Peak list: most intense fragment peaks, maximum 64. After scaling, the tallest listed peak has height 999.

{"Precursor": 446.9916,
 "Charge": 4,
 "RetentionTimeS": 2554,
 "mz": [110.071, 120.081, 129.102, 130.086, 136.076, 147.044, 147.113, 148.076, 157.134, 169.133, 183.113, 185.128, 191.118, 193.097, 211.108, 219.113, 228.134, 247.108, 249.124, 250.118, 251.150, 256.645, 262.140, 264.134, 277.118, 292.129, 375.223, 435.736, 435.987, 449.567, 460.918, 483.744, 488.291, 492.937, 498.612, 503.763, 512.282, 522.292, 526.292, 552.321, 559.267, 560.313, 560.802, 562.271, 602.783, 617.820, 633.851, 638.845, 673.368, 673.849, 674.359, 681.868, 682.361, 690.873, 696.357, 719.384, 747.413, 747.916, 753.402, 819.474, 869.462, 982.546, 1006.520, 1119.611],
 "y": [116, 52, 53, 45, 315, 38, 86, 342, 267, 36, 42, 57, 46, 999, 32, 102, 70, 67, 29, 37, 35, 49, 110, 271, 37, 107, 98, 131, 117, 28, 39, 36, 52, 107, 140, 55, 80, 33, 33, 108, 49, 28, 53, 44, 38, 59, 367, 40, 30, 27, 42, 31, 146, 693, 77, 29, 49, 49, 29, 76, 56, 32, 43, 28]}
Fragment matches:
147.113 → y1 +K
262.140 → y2 +D
375.223 → y3 +I
512.282 → y4 +H
256.645 → y4 2+
819.474 → y7 +PPL
488.291 → y8 2+ +R
552.321 → y9 2+ +Q
633.851 → y10 2+ +Y
690.873 → y11 2+ +N
460.918 → y11 3+
747.413 → y12 2+ +L
498.612 → y12 3+
522.292 → y13 3+ +A
292.129 → b2 +(cam)-YA
483.744 → b7 2+
129.102 → y1-H2O
130.086 → y1-NH3
681.868 → y11-H2O 2+
682.361 → y11-NH3 2+
753.402 → b12-H2O 2+
193.097 → a1
264.134 → a2
157.134 → int. AL-CO
185.128 → int. AL
228.134 → int. LN
251.150 → int. LH
562.271 → int. NYQR
673.368 → int. PPLHID
110.071 → imm H
136.076 → imm Y
747.916 → y12 2+ iso1
Interpretation: (cam)-YALNYQRPPLHIDK (70%)

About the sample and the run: The specimen is from Caenorhabditis elegans. Conditions of this sample: treatment: BS3 cross-linking; dose: 0.5 mM BS3; extract: in-gel trypsin digest of cross-linked bands. Protein cleavage by trypsin. The mass spectrometer used for acquisition was Orbitrap Ascend.